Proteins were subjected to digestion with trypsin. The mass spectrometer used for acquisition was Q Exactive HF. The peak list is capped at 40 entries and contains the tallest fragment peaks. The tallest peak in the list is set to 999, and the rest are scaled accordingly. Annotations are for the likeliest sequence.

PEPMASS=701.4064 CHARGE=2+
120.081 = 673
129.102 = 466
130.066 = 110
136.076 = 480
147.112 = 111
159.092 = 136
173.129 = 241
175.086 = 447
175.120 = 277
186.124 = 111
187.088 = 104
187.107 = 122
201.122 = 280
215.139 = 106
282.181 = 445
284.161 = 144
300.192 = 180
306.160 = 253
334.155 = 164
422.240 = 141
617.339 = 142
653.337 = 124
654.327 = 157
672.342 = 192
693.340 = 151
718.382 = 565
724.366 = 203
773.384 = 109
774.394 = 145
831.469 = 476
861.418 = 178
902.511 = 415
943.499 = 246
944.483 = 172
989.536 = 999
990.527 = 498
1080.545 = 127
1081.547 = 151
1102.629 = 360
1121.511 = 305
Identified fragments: {"989.536": "y9", "718.382": "y6", "831.469": "y7", "282.181": "b3-H2O", "902.511": "y8", "1102.629": "y10", "201.122": "b2", "175.120": "y1", "173.129": "a2", "300.192": "b3", "617.339": "y5", "187.107": "int(SV)", "215.139": "int(IT)"}
Leading candidate: LSVLSAITSVQQR - 99%
Monoisotopic mass: 1400.7987 Da
Matched intensity: 43%
Backbone bonds with an ion: 8 of 12
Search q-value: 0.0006
Measured neutral mass: 1400.798 Da
Order taken from the database: L1-S2, S9-Q12